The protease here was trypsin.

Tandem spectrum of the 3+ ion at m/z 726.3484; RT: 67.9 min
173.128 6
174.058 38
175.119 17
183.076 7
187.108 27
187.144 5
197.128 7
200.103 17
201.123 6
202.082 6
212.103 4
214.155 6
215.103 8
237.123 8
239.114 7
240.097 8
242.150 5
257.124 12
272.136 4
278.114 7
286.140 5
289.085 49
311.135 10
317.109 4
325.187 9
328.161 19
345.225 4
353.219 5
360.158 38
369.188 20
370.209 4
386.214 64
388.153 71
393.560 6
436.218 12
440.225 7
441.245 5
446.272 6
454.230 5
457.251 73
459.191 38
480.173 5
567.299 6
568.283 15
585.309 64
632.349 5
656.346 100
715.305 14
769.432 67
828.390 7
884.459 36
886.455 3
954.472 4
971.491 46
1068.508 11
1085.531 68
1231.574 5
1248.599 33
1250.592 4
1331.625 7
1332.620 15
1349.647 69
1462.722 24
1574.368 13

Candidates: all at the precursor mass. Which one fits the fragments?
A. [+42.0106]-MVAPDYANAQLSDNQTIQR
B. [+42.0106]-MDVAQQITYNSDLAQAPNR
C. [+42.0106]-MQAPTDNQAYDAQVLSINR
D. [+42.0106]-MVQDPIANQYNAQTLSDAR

B, that is, [+42.0106]-MDVAQQITYNSDLAQAPNR.

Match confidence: 99%
Peak annotations: 175.119 y1, 386.214 y3, 457.251 y4, 585.309 y5, 656.346 y6, 769.432 y7, 884.459 y8, 971.491 y9, 1085.531 y10, 1248.599 y11, 1349.647 y12, 1462.722 y13, 174.058 b1, 289.085 b2, 388.153 b3, 459.191 b4, 715.305 b6, 828.390 b7, 272.136 y2-NH3, 369.188 y3-NH3, 440.225 y4-NH3, 568.283 y5-NH3, 954.472 y9-NH3, 1068.508 y10-NH3, 1231.574 y11-NH3, 1331.625 y12-H2O, 1332.620 y12-NH3, 360.158 a3, 187.108 internal-DV-CO, 200.103 internal-AQ, 202.082 internal-NS, 212.103 internal-PN, 214.155 internal-QI-CO, 215.103 internal-DV, 242.150 internal-QI, 257.124 internal-QQ, 278.114 internal-YN, 286.140 internal-DVA, 317.109 internal-NSD, 328.161 internal-AQQ, 370.209 internal-QQI, 441.245 internal-AQQI, 480.173 internal-YNSD